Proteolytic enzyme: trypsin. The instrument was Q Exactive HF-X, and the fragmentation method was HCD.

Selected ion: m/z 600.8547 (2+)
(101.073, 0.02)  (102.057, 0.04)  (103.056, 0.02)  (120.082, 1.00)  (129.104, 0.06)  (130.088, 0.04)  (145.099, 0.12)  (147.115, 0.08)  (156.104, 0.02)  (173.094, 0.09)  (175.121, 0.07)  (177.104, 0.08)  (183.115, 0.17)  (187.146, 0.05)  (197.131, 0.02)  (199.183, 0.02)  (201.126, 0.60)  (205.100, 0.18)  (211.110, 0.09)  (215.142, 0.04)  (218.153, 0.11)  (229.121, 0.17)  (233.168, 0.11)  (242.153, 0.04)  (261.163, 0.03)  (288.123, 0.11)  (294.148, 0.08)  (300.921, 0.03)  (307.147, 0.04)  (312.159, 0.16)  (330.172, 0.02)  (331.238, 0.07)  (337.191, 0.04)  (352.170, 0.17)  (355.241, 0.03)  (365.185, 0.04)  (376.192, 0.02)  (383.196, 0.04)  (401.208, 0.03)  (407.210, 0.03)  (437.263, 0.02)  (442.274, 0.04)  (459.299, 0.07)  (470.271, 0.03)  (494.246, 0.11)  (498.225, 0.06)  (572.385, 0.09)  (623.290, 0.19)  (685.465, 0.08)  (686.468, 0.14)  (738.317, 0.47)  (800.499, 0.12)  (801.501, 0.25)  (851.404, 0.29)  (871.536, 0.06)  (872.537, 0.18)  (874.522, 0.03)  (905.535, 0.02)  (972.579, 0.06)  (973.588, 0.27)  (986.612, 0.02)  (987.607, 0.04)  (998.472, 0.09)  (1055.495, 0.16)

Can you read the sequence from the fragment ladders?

Taking the precursor at m/z 600.8547 with its charge of 2+, we get a neutral mass of 1199.695 Da.

Reading from the C-terminal end, the y series starts at water plus a proton (19.018):
y1 147.115: +128.097 = K
y2 218.153: +71.038 = A
y3 331.238: +113.085 = L/I
y4 459.299: +128.061 = Q
y5 572.385: +113.086 = L/I
y6 685.465: +113.080 = L/I
y7 800.499: +115.034 = D
y8 871.536: +71.037 = A
y9 972.579: +101.043 = T
Taking the last y ion from MH+ leaves 228.12 = maybe D + L/I, or E + V; order not shown

The b series is read from the N-terminus and starts from a proton (1.007):
b2 229.121: +228.114 = maybe D + L/I, or E + V; order not shown
b3 330.172: +101.051 = T
b4 401.208: +71.036 = A

The steps fix <gap 228.114>TADLLQLAK, where a mass stands for residues that they leave open. Leu and Ile weigh the same, so both are written L.

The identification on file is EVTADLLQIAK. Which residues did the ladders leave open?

228.114 = EV (calculated 228.111)
Its calculated mass is 1199.676 Da, and the precursor gives 1199.695.

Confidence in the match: high
Peak labels:
* 101.073 = imm. Q
* 102.057 = a1
* 129.104 = y1-18
* 130.088 = y1-17
* 147.115 = y1
* 201.126 = a2
* 211.110 = b2-18
* 218.153 = y2
* 229.121 = b2
* 288.123 = int(TAD)
* 312.159 = b3-18
* 330.172 = b3
* 331.238 = y3
* 355.241 = int(LLQ)
* 383.196 = b4-18
* 401.208 = b4
* 442.274 = y4-17
* 459.299 = y4
* 470.271 = int(DLLQ)
* 498.225 = b5-18
* 572.385 = y5
* 685.465 = y6
* 800.499 = y7
* 871.536 = y8
* 972.579 = y9
Probably co-isolated: FGFLDESTMR, charge 2, m/z 601.79; its peaks: y1 175.121, b2 205.100, b3 352.170, y3 407.210, y4 494.246, y5 623.290, y6 738.317, y7 851.404, y8 998.472, y9 1055.495